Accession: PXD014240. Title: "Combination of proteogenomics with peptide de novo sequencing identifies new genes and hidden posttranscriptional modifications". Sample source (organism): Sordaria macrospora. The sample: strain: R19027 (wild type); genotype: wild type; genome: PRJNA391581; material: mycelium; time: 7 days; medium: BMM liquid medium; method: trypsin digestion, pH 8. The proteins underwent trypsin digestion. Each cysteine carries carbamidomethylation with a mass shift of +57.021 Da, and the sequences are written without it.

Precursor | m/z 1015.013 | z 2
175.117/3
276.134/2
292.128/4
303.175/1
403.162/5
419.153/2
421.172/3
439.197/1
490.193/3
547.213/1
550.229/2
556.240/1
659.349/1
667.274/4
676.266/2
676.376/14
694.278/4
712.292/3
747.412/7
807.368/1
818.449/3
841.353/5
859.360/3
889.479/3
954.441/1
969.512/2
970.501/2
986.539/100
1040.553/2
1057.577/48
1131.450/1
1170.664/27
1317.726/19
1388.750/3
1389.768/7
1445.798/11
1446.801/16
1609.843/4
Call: FGSEYGAFLAPAAAPYLQR, probability 99%
Mods: none
Formula: C96H137N23O26
Theoretical neutral mass: 2028.0105 Da
Matched intensity: 91%
Cleavages seen: 14 of 18
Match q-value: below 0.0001
Taxon: Sordaria macrospora
Marked peaks:
175.117/3 "y1"
276.134/2 "internal-GAF"
292.128/4 "b3"
303.175/1 "y2"
403.162/5 "b4-18"
419.153/2 "none"
421.172/3 "b4"
439.197/1 "internal-YGAF"
490.193/3 "none"
547.213/1 "none"
550.229/2 "none"
556.240/1 "none"
659.349/1 "y5-17"
667.274/4 "none"
676.266/2 "none"
676.376/14 "y5"
694.278/4 "b7-18"
712.292/3 "b7"
747.412/7 "y6"
807.368/1 "none"
818.449/3 "y7"
841.353/5 "b8-18"
859.360/3 "b8"
889.479/3 "y8"
954.441/1 "b9-18"
969.512/2 "y9-17"
970.501/2 "none"
986.539/100 "y9"
1040.553/2 "y10-17"
1057.577/48 "y10"
1131.450/1 "none"
1170.664/27 "y11"
1317.726/19 "y12"
1388.750/3 "y13"
1389.768/7 "none"
1445.798/11 "y14"
1446.801/16 "y14 M+1"
1609.843/4 "none"